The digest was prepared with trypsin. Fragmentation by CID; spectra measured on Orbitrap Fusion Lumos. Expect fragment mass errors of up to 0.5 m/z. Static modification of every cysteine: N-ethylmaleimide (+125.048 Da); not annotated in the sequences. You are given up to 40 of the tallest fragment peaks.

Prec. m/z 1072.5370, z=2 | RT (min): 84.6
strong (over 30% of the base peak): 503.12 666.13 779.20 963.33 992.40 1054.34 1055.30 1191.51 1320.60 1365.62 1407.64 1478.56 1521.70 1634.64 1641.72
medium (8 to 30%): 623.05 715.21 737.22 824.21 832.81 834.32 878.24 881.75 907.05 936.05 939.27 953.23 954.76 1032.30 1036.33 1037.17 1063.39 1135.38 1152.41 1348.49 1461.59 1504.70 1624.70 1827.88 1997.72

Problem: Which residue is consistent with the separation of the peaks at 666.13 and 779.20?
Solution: The difference is 113.07, which corresponds to leucine or isoleucine (L/I), residue mass 113.08.

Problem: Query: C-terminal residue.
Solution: K, that is, lysine.

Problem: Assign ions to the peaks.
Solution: 503.12 y_5+, 666.13 y_6+ +Y, 779.20 y_7+ +L, 878.24 y_8+ +V, 992.40 y_9+ +N, 1191.51 y_11+ +QA, 1320.60 y_12+ +E, 1407.64 y_13+ +S, 1521.70 y_14+ +N, 1634.64 y_15+ +L, 881.75 y_16++ +Q, 963.33 y_17++ +Y, 623.05 b_5+, 737.22 b_6+ +N, 824.21 b_7+ +S, 953.23 b_8+ +E, 1152.41 b_10+ +QA, 1365.62 b_12+ +NV, 1478.56 b_13+ +L, 1641.72 b_14+ +Y, 1827.88 b_16+ +GE, 1997.72 b_18+ +AV, 1504.70 y_14-NH3+, 936.05 b_8-NH3+, 1135.38 b_10-NH3+, 1348.49 b_12-NH3+, 1461.59 b_13-NH3+, 1624.70 b_14-NH3+

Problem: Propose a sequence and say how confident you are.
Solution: AFYQLNSEQANVLYGEAVK
Confidence in the match: very high